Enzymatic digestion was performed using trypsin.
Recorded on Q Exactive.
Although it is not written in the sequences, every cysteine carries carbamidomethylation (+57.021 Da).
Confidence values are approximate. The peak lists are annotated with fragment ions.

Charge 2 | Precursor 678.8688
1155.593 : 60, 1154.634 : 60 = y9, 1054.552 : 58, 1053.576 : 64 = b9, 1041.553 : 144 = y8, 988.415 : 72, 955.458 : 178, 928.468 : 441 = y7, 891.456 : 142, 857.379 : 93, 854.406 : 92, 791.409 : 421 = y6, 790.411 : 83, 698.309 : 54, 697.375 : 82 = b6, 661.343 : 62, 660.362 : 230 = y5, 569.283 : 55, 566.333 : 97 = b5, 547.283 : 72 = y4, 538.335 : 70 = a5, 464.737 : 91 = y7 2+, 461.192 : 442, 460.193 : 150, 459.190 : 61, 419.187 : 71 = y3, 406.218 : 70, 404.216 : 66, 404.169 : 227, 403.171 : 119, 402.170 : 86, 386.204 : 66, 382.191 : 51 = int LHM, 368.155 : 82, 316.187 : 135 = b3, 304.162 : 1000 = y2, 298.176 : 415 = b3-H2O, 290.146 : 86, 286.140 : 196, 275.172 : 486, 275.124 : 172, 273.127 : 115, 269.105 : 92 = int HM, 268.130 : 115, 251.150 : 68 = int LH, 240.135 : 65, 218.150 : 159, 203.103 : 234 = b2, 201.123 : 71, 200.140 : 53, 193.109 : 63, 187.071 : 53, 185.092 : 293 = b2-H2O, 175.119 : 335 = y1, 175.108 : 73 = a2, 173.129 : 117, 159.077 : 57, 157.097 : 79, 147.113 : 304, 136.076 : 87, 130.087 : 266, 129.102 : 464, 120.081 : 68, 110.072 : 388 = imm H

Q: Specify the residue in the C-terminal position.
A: R (arginine).

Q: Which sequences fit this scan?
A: TTLLHMLKDER
Confidence: secure

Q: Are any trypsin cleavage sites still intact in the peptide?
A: 1 missed, following K8.

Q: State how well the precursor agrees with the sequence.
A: Using the theoretical m/z of 678.8688, one obtains an error of -0.1 ppm.

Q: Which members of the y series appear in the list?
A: y1, y2, y3, y4, y5, y6, y7, y8 and y9.

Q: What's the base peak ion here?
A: Ion y2 is the peak at m/z 304.162: the last 2 residues (ER), charge 1+.